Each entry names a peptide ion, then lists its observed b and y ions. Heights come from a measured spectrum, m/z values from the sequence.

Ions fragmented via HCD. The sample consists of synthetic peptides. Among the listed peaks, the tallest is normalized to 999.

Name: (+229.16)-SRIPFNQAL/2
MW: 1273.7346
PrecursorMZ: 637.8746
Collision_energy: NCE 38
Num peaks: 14
132.102 147 y1
203.139 118 y2
317.202 29 b1
342.224 59 b4^2+
415.758 118 b5^2+
472.779 500 b6^2+
536.809 999 b7^2+
572.327 411 b8^2+
586.387 88 b3
689.362 88 y6
830.509 59 b5
944.552 176 b6
958.547 29 y8
1072.610 59 b7

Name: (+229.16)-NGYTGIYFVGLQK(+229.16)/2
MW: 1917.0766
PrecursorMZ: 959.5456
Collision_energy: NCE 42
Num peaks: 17
344.213 759 b1
376.276 969 y1
401.235 589 b2
504.334 490 y2
564.298 639 b3
617.418 100 y3
665.346 440 b4
674.440 519 y4
722.367 999 b5
773.508 180 y5
835.451 659 b6
920.577 120 y6
998.514 519 b7
1083.640 110 y7
1145.583 180 b8
1244.651 70 b9
1301.673 80 b10

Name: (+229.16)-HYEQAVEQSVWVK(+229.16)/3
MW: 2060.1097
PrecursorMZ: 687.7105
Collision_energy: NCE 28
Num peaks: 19
331.215 40 y3^2+
367.229 30 b1
376.276 480 y1
394.200 190 b4^2+
429.719 450 b5^2+
475.344 490 y2
479.253 180 b6^2+
543.775 210 b7^2+
607.804 250 b8^2+
651.320 210 b9^2+
661.423 999 y3
760.492 170 y4
787.394 60 b4
847.524 140 y5
858.431 170 b5
957.499 310 b6
975.582 40 y6
1086.542 120 b7
1301.632 30 b9

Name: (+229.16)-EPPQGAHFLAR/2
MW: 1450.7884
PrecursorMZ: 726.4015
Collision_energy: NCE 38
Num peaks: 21
175.119 240 y1
246.156 50 y2
359.213 999 b1
450.246 20 y8^2+
456.266 120 b2
473.751 260 b7^2+
498.772 270 y9^2+
506.309 90 y4
547.299 440 y10^2+
603.827 50 b9^2+
639.346 20 b10^2+
643.367 60 y5
681.377 20 b4
714.405 30 y6
738.398 60 b5
771.426 140 y7
809.435 180 b6
899.485 80 y8
946.494 30 b7
996.537 180 y9
1093.590 709 y10

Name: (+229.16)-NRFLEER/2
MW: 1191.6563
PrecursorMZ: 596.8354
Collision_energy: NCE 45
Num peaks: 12
175.119 999 y1
304.162 440 y2
344.213 100 b1
433.204 30 y3
445.258 10 b5^2+
500.314 60 b2
509.780 10 b6^2+
546.288 40 y4
647.383 20 b3
693.357 50 y5
760.467 20 b4
889.509 20 b5

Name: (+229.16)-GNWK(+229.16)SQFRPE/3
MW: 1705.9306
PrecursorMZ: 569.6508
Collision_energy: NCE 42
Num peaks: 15
148.060 50 y1
245.113 999 y2
287.192 140 b1
401.235 340 b2
472.790 519 b4^2+
516.306 290 b5^2+
548.283 120 y4
560.819 140 y7^2+
580.335 579 b6^2+
587.314 170 b3
653.869 370 b7^2+
676.341 120 y5
710.880 320 y9^2+
763.373 390 y6
1120.631 60 y7

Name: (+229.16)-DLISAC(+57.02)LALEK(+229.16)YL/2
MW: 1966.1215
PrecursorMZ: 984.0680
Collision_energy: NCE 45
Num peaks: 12
345.197 999 b1
458.281 390 b2
571.365 150 b3
652.423 40 y3
658.397 100 b4
729.434 60 b5
781.466 30 y4
889.465 70 b6
894.550 10 y5
965.587 10 y6
1002.549 30 b7
1073.586 40 b8